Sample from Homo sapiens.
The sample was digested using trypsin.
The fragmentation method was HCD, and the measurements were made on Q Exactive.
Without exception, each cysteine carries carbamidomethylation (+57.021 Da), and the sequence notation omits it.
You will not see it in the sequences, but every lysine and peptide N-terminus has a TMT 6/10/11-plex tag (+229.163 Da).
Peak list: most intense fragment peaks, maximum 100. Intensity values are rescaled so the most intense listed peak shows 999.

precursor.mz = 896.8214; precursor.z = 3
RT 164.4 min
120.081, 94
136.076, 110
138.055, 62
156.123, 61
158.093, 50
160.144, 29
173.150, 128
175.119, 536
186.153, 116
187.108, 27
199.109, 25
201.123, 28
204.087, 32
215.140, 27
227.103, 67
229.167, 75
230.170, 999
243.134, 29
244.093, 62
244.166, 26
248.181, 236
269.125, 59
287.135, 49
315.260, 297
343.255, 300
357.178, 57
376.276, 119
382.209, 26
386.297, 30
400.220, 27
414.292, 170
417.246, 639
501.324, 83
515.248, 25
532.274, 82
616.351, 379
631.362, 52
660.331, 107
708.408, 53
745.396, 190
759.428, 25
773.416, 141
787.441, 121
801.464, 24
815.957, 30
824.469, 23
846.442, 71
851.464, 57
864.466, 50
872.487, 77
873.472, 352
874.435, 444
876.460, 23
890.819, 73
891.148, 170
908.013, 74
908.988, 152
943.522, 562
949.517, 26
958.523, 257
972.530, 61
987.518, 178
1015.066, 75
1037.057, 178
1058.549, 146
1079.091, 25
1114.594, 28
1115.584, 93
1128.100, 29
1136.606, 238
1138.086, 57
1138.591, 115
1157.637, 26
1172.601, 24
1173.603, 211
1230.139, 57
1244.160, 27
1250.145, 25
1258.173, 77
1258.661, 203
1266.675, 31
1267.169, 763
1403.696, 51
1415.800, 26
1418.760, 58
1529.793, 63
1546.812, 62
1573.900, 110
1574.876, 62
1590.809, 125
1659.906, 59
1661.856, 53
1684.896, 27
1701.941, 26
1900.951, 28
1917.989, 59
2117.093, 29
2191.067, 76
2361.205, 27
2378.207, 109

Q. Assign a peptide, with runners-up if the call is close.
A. IASDEEIQGTKDAVIQDLER
Assignment confidence: very high

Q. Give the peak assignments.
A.
y(1)-17: 158.093
y(1): 175.119
int(EI-28): 215.140
tag ion: 230.170
int(EI): 243.134
int(QD): 244.093
y(2)-17: 287.135
a(1): 315.260
b(1): 343.255
int(IQD): 357.178
a(2): 386.297
y(3)-17: 400.220
b(2): 414.292
y(3): 417.246
b(3): 501.324
y(4)-17: 515.248
y(4): 532.274
b(4): 616.351
int(GTKD): 631.362
y(5): 660.331
y(10)^2: 708.408
b(5): 745.396
y(6): 773.416
y(12)^2: 787.441
b(11)^2: 815.957
a(6): 846.442
y(13)^2: 851.464
b(12)-18^2: 864.466
y(7): 872.487
b(12)^2: 873.472
b(6): 874.435
prec-18^3: 890.819
prec-17^3: 891.148
y(14)^2: 908.013
b(13)^2: 908.988
y(8): 943.522
b(14)-18^2: 949.517
b(14)^2: 958.523
y(15)^2: 972.530
b(7): 987.518
b(15)^2: 1015.066
y(16)^2: 1037.057
y(9): 1058.549
b(16)^2: 1079.091
b(8): 1115.584
b(17)-17^2: 1128.100
b(17)^2: 1136.606
y(18)^2: 1138.086
y(18)^2+i: 1138.591
b(9): 1172.601
y(19)^2: 1173.603
y(10): 1415.800
y(13)-17: 1684.896
y(13): 1701.941

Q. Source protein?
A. Palladin (PALLD, Q8WX93), residues 891 to 910.

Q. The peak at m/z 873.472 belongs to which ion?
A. It is b(12)^2 at m/z 873.472: the first 12 residues (IASDEEIQGTKD), charge 2+.

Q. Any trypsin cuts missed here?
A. Cleavage did not occur after K11; the total is 1.

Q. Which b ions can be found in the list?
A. b1, b2, b3, b4, b5, b6, b7, b8, b9, b11, b12, b13, b14, b15, b16 and b17.